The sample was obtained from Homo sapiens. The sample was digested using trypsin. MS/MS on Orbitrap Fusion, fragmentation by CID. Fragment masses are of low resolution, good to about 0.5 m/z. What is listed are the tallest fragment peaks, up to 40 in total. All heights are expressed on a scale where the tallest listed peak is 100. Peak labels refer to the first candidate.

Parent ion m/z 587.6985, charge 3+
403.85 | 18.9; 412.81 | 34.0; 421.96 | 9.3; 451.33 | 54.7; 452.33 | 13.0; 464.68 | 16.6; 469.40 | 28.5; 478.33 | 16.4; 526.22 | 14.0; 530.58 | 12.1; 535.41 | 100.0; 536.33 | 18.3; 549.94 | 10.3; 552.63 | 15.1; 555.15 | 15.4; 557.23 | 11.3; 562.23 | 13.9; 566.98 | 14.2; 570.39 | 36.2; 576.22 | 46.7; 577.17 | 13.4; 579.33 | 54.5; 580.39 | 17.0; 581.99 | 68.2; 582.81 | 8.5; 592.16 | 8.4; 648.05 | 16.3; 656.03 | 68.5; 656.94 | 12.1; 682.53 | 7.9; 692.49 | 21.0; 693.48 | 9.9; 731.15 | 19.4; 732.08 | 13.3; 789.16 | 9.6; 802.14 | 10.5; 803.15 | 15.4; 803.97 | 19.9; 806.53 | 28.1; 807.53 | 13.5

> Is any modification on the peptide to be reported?
Yes. Mods: a TMTpro tag on the N-terminus and a TMTpro tag on K10.

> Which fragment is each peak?
412.81: b5-18^2
421.96: b5^2
451.33: y1
452.33: y1+i
478.33: b6^2
535.41: b7^2
579.33: y2
580.39: y2+i
581.99: precursor-18^3
592.16: b8^2
656.03: b9^2
692.49: y3
693.48: y3+i
806.53: y4
807.53: y4+i

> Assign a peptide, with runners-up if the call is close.
[TMTpro]-LHVSTINLQK[TMTpro] (99%)

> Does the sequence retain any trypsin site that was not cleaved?
Count: 0.

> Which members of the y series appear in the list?
y1, y2, y3 and y4.